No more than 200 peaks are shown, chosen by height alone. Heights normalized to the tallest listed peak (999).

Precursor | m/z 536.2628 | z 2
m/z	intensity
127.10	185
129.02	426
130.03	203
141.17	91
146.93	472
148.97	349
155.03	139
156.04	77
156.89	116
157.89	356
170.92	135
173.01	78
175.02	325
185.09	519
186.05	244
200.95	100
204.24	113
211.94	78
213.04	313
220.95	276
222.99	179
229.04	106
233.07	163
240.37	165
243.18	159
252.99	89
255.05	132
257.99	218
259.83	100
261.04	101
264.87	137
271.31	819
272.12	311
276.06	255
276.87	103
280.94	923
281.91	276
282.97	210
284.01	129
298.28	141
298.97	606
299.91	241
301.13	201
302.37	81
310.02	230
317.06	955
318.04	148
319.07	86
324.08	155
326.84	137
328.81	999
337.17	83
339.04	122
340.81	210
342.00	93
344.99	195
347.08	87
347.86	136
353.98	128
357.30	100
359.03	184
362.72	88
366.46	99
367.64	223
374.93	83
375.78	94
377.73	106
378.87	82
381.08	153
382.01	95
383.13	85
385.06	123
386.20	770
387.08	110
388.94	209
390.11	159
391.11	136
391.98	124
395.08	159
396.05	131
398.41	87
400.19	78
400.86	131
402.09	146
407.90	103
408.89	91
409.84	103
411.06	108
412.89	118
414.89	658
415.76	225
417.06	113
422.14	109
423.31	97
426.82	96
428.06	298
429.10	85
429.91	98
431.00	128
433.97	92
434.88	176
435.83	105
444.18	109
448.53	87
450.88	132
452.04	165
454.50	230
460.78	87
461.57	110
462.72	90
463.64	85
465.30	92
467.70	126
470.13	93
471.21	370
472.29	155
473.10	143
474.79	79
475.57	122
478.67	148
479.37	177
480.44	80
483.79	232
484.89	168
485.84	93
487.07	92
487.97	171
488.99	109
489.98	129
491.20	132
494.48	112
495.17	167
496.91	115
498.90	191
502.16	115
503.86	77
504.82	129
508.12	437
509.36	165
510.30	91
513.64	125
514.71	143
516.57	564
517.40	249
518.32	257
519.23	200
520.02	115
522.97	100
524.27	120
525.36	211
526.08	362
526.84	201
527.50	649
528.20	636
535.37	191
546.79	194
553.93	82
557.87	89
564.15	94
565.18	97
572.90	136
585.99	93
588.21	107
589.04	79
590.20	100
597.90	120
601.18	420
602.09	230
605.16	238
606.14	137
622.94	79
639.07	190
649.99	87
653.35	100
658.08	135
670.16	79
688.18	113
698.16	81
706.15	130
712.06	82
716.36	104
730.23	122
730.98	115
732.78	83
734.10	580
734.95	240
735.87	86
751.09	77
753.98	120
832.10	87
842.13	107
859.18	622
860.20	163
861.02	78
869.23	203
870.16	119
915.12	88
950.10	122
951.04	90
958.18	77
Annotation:
m/z 175.02: y1 +R
m/z 386.20: y3 +NP
m/z 601.18: y6 +GSA
m/z 471.21: b6
m/z 528.20: b7 +G
m/z 670.16: y7-H2O
m/z 211.94: b3-H2O
m/z 527.50: parent-H2O++
m/z 387.08: y3 isotope
m/z 472.29: b6 isotope
Ranking:
#1 AASPGSGSANPR (prob. 90%)
Modifications: none
Molecular formula: C42H70N16O17
Monoisotopic mass: 1070.5105 Da
Precursor mass error: +0.5 ppm
Bond coverage: 4 of 11
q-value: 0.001
From protein: CREB-regulated transcription coactivator 3 (CRTC3, Q6UUV7)
Species: Homo sapiens
Precursor neutral mass: 1070.511 Da
Order taken from the database: A1-S6, S8-A9, N10-P11

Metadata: This sample is of Homo sapiens origin. Conditions of this sample: run type: fraction series; material: subcutaneous adipose tissue; fraction: gel slice 1. Enzyme used for proteolysis: trypsin. Instrument: Orbitrap Fusion Lumos. Fragments were measured at unit resolution, so match them within 0.5 m/z.